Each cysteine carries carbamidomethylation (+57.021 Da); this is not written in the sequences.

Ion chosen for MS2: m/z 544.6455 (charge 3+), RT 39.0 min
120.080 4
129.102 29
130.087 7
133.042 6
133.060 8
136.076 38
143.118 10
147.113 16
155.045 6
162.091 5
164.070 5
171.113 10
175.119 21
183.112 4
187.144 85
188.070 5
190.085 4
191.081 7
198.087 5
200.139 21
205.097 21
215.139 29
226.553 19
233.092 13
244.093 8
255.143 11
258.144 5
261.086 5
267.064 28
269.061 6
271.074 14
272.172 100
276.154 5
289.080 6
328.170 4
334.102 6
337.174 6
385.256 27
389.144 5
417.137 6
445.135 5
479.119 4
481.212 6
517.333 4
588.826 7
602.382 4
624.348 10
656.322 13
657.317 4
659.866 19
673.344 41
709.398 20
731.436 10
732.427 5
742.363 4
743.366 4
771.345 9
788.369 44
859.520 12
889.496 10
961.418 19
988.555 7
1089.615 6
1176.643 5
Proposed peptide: TLVAASTVEKDIKEK (99%)
PTMs: none; Precursor mass error: +0.3 ppm; Intensity explained: 29%; Bond coverage: 10 of 14; Protein match: Large ribosomal subunit protein uL18 (rplR, A0ABX5QRI0); Position in protein: 52-66; Species: Fervidobacterium changbaicum
Peak identities:
120.080 4 none
129.102 29 y1-H2O
130.087 7 y1-NH3
133.042 6 none
133.060 8 none
136.076 38 none
143.118 10 none
147.113 16 y1
155.045 6 none
162.091 5 none
164.070 5 none
171.113 10 none
175.119 21 none
183.112 4 none
187.144 85 a2
188.070 5 none
190.085 4 none
191.081 7 none
198.087 5 none
200.139 21 none
205.097 21 none
215.139 29 b2
226.553 19 none
233.092 13 none
244.093 8 none
255.143 11 none
258.144 5 y2-H2O
261.086 5 none
267.064 28 none
269.061 6 none
271.074 14 none
272.172 100 none
276.154 5 y2
289.080 6 none
328.170 4 none
334.102 6 none
337.174 6 none
385.256 27 none
389.144 5 none
417.137 6 none
445.135 5 none
479.119 4 none
481.212 6 none
517.333 4 y4
588.826 7 y10++
602.382 4 none
624.348 10 y11++
656.322 13 none
657.317 4 none
659.866 19 y12++
673.344 41 none
709.398 20 y13++
731.436 10 none
732.427 5 none
742.363 4 none
743.366 4 none
771.345 9 none
788.369 44 none
859.520 12 none
889.496 10 y7
961.418 19 none
988.555 7 y8
1089.615 6 y9
1176.643 5 y10

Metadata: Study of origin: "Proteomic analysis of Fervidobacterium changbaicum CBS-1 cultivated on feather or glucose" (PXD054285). Taxon: Fervidobacterium changbaicum. Sample conditions: strain: CBS-1; genome: CP026721. The protease used was trypsin. The peptides were measured on Orbitrap Exploris 480.